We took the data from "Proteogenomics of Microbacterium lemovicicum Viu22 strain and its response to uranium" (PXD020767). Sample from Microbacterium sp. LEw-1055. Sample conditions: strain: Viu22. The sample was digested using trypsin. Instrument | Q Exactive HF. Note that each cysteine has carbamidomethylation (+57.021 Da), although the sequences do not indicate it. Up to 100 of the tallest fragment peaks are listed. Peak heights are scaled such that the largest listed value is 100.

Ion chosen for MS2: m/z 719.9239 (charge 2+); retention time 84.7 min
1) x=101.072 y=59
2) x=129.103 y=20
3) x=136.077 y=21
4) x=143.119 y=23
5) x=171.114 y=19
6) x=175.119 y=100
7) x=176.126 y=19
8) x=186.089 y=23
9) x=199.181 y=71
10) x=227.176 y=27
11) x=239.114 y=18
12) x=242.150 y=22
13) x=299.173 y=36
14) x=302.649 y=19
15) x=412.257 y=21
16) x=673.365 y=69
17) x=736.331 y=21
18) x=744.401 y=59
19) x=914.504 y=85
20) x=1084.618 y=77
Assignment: LIQGLGLAGVQVDR (firm)
Molecular formula: C63H111N19O19; Monoisotopic mass: 1437.8304 Da; Cleavages seen: 7 of 13; Measured neutral mass: 1437.833 Da
Assignments: 101.072 is Imm-Q, 143.119 is internal GL-28, 171.114 is internal GL, 175.119 is y1, 186.089 is internal QG, 199.181 is a2, 227.176 is b2, 242.150 is internal IQ, 299.173 is internal IQG, 412.257 is b4, 673.365 is y6, 744.401 is y7, 914.504 is y9, 1084.618 is y11